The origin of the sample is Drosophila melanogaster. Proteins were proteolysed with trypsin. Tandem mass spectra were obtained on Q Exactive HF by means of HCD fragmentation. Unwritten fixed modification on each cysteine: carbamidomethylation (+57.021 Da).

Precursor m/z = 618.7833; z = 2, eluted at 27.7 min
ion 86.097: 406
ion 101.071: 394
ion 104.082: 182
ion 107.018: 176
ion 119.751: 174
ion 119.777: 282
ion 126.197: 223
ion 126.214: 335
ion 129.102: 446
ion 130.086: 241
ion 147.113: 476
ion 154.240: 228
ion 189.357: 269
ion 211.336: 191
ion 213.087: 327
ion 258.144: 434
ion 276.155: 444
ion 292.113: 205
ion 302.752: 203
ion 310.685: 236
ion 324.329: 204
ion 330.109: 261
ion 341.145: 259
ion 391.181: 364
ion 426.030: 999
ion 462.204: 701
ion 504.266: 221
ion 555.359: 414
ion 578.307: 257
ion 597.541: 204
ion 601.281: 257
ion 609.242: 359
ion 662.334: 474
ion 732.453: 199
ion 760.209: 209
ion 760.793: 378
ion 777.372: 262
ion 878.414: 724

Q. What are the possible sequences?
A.
- ETQTDSAIDEK, 99%

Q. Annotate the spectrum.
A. 86.097 = L/I immonium, 101.071 = Q immonium, 129.102 = y1-H2O, 130.086 = y1-NH3, 147.113 = y1, 213.087 = b2-H2O, 258.144 = y2-H2O, 276.155 = y2, 341.145 = b3-H2O, 391.181 = y3, 504.266 = y4, 662.334 = y6, 777.372 = y7, 878.414 = y8

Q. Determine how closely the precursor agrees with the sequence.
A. Error in ppm: +0.2 (calculated m/z 618.7831).

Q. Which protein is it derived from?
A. Stretchin-Mlck, isoform U (Strn-Mlck, A0A0B4KG35), residues 3673 to 3683.